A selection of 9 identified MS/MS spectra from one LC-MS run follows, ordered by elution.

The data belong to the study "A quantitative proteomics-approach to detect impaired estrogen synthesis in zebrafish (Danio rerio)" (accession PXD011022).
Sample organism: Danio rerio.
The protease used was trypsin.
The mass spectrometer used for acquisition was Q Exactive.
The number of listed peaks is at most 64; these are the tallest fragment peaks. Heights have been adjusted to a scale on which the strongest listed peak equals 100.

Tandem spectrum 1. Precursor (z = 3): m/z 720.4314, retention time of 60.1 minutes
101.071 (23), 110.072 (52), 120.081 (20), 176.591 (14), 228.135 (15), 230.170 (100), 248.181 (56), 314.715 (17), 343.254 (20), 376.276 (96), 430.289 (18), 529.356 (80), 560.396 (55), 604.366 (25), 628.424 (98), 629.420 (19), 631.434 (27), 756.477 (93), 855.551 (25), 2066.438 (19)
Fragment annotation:
101.07 → imm. Q
228.14 → int. VQ
230.17 → intact tag
343.25 → b1
376.28 → y1
430.29 → b2
529.36 → b3
560.40 → y3
628.42 → b4
631.43 → y4
756.48 → b5
855.55 → b6
Proposed sequence: [TMT6plex]-ISVVQVQVTENTAALK[TMT6plex] as its M+1 isotope (0.99)
PTMs: a TMT 6/10/11-plex tag on the N-terminus and a TMT 6/10/11-plex tag on K16
Formula: C90[13C]8H170N22[15N]2O29
Share of listed intensity explained: 75%
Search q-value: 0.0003
Order taken from the database: Q7-T12, A14-L15

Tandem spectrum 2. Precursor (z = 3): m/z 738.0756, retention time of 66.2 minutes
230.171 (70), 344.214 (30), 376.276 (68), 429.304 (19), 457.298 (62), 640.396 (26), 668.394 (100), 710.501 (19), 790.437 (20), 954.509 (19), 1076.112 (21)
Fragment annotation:
230.17 → intact tag
344.21 → b1
376.28 → y1
429.30 → a2
457.30 → b2
640.40 → a4
668.39 → b4
954.51 → y6
Proposed sequence: [TMT6plex]-NLPNPPPLWGEQTYK[TMT6plex] (0.90)
PTMs: a TMT 6/10/11-plex tag on the N-terminus and a TMT 6/10/11-plex tag on K15
Formula: C98[13C]8H160N22[15N]2O27
Share of listed intensity explained: 87%
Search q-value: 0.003
Order taken from the database: P3-N4, P5-W9, G10-Y14

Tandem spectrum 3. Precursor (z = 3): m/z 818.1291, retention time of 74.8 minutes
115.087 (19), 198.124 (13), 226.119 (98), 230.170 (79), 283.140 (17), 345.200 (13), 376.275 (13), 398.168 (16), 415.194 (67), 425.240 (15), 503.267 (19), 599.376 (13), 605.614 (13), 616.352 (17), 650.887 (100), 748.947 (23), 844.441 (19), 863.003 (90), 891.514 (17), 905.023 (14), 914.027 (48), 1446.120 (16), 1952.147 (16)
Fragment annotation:
198.12 → int. PQ-CO
226.12 → int. PQ
230.17 → intact tag
283.14 → int. PQG
345.20 → b1
398.17 → y4-NH3
415.19 → y4
425.24 → int. PVLD
503.27 → b3
616.35 → b4
650.89 → b8++
748.95 → b10++
844.44 → b6
863.00 → b12++
Proposed sequence: [TMT6plex]-DSAINNVK[TMT6plex]PVLDTVLPQGN (0.90)
PTMs: a TMT 6/10/11-plex tag on the N-terminus and a TMT 6/10/11-plex tag on K8
Formula: C102[13C]8H184N26[15N]2O34
Share of listed intensity explained: 78%
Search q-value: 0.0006
Order taken from the database: S2-A3, V7-K8, P9-V10, L11-D12, T13-L15, P16-N19

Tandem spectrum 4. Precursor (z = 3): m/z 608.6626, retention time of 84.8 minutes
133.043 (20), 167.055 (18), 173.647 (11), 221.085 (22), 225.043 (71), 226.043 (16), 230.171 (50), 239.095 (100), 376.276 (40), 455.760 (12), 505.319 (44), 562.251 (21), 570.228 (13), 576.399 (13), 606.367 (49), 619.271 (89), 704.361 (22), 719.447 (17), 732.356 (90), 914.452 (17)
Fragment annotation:
133.04 → imm. C(cam)
230.17 → intact tag
376.28 → y1
505.32 → y2
562.25 → b3
606.37 → y3
619.27 → b4
704.36 → a5
719.45 → y4
732.36 → b5
Proposed sequence: [TMT6plex]-GC[Carbamidomethyl]DGILC[Carbamidomethyl]VLTEK[TMT6plex] as its M+1 isotope (0.99)
PTMs: a TMT 6/10/11-plex tag on the N-terminus, carbamidomethylation on C2, carbamidomethylation on C7 and a TMT 6/10/11-plex tag on K12
Formula: C72[13C]8H137N17[15N]2O24S2
Share of listed intensity explained: 60%
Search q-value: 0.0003
Order taken from the database: G1-D3, L6-V8

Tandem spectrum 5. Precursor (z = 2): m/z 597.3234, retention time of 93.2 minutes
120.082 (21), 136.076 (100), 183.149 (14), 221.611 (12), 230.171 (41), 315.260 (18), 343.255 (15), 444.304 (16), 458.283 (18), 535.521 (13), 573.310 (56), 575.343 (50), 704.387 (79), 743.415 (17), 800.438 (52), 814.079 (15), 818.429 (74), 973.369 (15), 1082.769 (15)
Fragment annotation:
120.08 → imm. F
230.17 → intact tag
315.26 → a1
343.26 → b1
444.30 → b2
575.34 → b3
704.39 → b4
818.43 → b5
Proposed sequence: [TMT6plex]-ITMENPLF (0.98)
PTMs: a TMT 6/10/11-plex tag on the N-terminus
Formula: C52[13C]4H89N10[15N]O15S
Share of listed intensity explained: 49%
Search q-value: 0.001
Order taken from the database: P6-F8

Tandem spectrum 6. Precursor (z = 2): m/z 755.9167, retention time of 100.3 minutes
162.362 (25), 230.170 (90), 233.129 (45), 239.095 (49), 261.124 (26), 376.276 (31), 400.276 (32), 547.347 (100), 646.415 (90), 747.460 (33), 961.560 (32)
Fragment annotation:
230.17 → intact tag
233.13 → int. PY-CO
261.12 → int. PY
400.28 → b2
547.35 → b3
646.42 → b4
747.46 → b5
961.56 → b7
Proposed sequence: [TMT6plex]-GIFVTVDTPYLG (0.90)
PTMs: a TMT 6/10/11-plex tag on the N-terminus
Formula: C69[13C]4H112N13[15N]O20
Share of listed intensity explained: 81%
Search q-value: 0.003
Order taken from the database: G1-I2, V6-D7, T8-G12

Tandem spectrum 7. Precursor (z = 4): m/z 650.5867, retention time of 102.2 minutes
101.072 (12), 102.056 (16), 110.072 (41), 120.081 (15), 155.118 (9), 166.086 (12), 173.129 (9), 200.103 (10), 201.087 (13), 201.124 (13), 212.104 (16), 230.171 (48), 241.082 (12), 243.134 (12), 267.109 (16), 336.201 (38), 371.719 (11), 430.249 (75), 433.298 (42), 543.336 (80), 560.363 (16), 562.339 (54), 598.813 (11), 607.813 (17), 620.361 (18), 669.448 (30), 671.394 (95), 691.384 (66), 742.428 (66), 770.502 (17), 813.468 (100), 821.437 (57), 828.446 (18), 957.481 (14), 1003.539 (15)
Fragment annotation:
101.07 → imm. Q
102.06 → imm. E
110.07 → imm. H
173.13 → int. SL-CO
200.10 → int. QA
201.09 → int. EA
201.12 → int. SL
230.17 → intact tag
243.13 → int. EI
267.11 → int. EH
430.25 → b2
433.30 → y2
543.34 → b3
562.34 → y3
598.81 → y9-H2O++
607.81 → y9++
671.39 → b4
691.38 → y4
742.43 → b5
813.47 → b6
828.45 → y5
957.48 → y6
Proposed sequence: [TMT6plex]-AEIQAALEEAEGSLEHEEGK[TMT6plex] as its M+1 isotope (0.99)
PTMs: a TMT 6/10/11-plex tag on the N-terminus and a TMT 6/10/11-plex tag on K20
Formula: C105[13C]8H182N26[15N]2O41
Share of listed intensity explained: 76%
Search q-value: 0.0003
Order taken from the database: A1-E2, L7-E11, G12-L14, G19-K20

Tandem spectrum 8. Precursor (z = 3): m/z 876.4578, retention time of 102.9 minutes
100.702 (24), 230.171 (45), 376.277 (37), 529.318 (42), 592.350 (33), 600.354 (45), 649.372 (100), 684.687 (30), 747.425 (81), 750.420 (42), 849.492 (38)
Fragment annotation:
230.17 → intact tag
376.28 → y1
529.32 → b3
592.35 → y3
600.35 → b4
649.37 → y4
747.43 → b5
750.42 → y5
849.49 → y6
Proposed sequence: [TMT6plex]-ALDAFEMDSEVGAIVVTGSEK[TMT6plex] as its M+1 isotope (0.90)
PTMs: a TMT 6/10/11-plex tag on the N-terminus and a TMT 6/10/11-plex tag on K21
Formula: C109[13C]8H190N24[15N]2O39S
Share of listed intensity explained: 90%
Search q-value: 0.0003
Order taken from the database: A1-D3, E6-V15, S19-E20

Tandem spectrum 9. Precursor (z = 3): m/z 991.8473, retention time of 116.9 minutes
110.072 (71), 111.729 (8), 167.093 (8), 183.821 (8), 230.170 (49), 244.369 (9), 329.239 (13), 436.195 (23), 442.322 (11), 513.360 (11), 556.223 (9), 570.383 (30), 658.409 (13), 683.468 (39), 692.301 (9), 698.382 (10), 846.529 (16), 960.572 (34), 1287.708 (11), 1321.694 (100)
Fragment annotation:
110.07 → imm. H
230.17 → intact tag
329.24 → b1
442.32 → b2
513.36 → b3
570.38 → b4
683.47 → b5
846.53 → b6
960.57 → b7
1321.69 → y13
Proposed sequence: [TMT6plex]-VLAGLYNPGDGHIDPYSLTMALAAGAR as its M+1 isotope (0.90)
PTMs: a TMT 6/10/11-plex tag on the N-terminus
Formula: C130[13C]4H211N34[15N]O39S
Share of listed intensity explained: 78%
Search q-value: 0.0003
Order taken from the database: P8-D14, P15-R27